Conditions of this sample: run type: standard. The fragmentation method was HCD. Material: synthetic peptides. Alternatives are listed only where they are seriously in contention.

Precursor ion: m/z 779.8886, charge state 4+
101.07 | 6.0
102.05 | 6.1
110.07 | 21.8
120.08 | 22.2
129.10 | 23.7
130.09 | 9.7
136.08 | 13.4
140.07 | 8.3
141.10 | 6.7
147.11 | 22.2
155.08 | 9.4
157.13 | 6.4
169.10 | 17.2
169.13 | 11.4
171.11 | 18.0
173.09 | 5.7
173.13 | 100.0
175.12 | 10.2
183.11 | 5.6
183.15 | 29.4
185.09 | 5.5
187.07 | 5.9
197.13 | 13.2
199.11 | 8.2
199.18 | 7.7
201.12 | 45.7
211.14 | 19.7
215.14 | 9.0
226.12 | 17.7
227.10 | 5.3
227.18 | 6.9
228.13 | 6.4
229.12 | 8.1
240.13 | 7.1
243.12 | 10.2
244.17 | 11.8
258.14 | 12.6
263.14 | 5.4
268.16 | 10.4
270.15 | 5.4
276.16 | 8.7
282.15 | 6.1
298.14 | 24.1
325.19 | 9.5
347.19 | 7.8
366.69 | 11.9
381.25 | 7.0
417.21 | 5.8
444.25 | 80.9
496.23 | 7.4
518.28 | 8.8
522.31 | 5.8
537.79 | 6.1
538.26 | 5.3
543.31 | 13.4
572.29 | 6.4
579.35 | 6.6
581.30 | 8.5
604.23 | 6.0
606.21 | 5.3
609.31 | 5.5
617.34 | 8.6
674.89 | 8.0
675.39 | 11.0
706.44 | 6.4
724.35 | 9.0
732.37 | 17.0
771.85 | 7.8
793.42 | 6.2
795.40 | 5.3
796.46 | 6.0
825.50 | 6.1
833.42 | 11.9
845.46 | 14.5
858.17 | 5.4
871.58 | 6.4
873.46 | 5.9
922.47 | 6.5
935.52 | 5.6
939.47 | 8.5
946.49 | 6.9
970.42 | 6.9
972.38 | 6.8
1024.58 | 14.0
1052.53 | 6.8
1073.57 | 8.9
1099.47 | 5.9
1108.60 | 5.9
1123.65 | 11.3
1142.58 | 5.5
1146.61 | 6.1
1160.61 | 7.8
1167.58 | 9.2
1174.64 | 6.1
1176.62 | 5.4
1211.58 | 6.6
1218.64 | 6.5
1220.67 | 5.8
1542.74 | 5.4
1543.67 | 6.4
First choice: SITPPSHVVDLLDSIEDMDLC(+57.02)HVVPAEK
Assignment confidence: good, 90%
Molecular formula: C135H218N34O46S2
Precursor mass error: +1.5 ppm
Bond coverage: 10 of 27
Interpreted peaks:
mz,ion
102.05,Imm-E
110.07,Imm-H
129.10,y1-H2O
130.09,y1-NH3
147.11,y1
173.13,a2
183.11,b2-H2O
201.12,b2
258.14,y2-H2O
268.16,internal VPA
276.16,y2
282.15,internal PPS
298.14,internal PAE
347.19,y3
444.25,y4
496.23,internal C(+57.02)HVV
543.31,y5
617.34,internal PPSHVV
771.85,y13++
939.47,y8
1146.61,b11
1167.58,y10